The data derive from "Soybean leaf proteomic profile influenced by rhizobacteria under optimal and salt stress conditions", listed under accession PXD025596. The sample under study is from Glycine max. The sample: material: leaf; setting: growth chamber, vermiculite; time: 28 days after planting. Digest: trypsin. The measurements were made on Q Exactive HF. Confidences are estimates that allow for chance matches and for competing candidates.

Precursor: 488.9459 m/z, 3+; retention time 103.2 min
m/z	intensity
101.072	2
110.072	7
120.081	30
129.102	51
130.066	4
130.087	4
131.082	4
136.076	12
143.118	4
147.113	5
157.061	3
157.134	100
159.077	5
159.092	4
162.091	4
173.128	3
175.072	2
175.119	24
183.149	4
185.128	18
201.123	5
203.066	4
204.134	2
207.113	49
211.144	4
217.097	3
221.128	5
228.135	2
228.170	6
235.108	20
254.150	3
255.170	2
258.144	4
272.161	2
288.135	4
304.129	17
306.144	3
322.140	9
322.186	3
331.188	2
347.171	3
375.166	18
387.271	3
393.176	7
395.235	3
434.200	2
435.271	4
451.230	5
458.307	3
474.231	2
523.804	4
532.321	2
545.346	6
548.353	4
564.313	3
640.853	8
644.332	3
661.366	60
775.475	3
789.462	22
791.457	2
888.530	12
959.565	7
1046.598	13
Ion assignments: {"y1": 175.119, "y3": 451.230, "y4": 564.313, "y5": 661.366, "y5²⁺": 331.188, "y6": 789.462, "y6²⁺": 395.235, "y7": 888.530, "y8": 959.565, "y9": 1046.598, "y9²⁺": 523.804, "y11²⁺": 640.853, "b2": 185.128, "b3": 272.161, "y3-NH3": 434.200, "b3-H2O": 254.150, "a2": 157.134, "internal SA-CO": 131.082, "internal SA": 159.077, "internal IS-CO": 173.128, "internal PI-CO": 183.149, "internal IS": 201.123, "internal SF-CO": 207.113, "internal PI": 211.144, "internal SF-H2O": 217.097, "internal VK": 228.170, "internal SF": 235.108, "internal SAV": 258.144, "internal FSA-H2O": 288.135, "internal SFS-H2O": 304.129, "internal FSA": 306.144, "internal SFS": 322.140, "internal SFSA": 393.176, "imm F": 120.081}
Best match: AISFSAVKPIFER (0.99)
PTMs: none
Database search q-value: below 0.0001
Measured neutral mass: 1463.816 Da
Order not fixed by the main ion series: A1-I2, F11-E12